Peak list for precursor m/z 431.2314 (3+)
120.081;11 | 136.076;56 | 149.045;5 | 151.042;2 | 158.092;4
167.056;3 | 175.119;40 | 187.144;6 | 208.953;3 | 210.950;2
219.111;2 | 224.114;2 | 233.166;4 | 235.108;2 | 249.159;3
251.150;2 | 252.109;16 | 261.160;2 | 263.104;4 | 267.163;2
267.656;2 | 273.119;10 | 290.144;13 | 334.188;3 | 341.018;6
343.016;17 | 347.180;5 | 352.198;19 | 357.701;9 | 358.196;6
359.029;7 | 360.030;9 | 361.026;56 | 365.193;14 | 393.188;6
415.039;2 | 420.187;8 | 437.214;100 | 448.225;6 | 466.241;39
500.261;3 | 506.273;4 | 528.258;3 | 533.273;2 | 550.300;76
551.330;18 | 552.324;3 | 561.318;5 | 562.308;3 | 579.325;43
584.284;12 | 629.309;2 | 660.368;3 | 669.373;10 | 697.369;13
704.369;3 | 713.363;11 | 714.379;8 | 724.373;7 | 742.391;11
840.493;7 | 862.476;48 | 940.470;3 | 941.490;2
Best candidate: TIHNLYIFDR
Certainty: 99%
Alternative assignments: none
Modified residues: none; Chemical formula: C60H90N16O16; Monoisotopic mass: 1290.6721 Da; Species: Trichoplusia ni; Neutral mass: 1290.672 Da
Assigned peaks:
175.119  y1+ +R
290.144  y2+ +D
437.214  y3+ +F
219.111  y3++
550.300  y4+ +I
713.363  y5+ +Y
352.198  b3+ +TIH
466.241  b4+ +N
579.325  b5+ +L
742.391  b6+ +Y
158.092  y1-NH3+
273.119  y2-NH3+
420.187  y3-NH3+
533.273  y4-NH3+
334.188  b3-H2O+
561.318  b5-H2O+
724.373  b6-H2O+
187.144  a2+
551.330  a5+
224.114  int. HN-CO
233.166  int. IF-CO
235.108  int. FD-CO
251.150  int. IH
252.109  int. HN
261.160  int. IF
263.104  int. FD
365.193  int. IHN
528.258  int. HNLY
120.081  immonium F
136.076  immonium Y

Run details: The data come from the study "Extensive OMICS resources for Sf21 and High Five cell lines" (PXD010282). The study's record names Spodoptera frugiperda and Trichoplusia ni. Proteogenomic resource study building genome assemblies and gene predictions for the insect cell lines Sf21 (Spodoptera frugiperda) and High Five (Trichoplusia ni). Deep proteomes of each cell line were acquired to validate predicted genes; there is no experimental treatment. Conditions of this sample: strain: High Five; material: cells; extract: tryptic peptides, high pH reversed-phase prefractionated; method: MaxQuant Andromeda peak list, HCD FTMS. Protease: trypsin. Where isotope peaks gave a fragment's charge, it was converted to its singly charged m/z.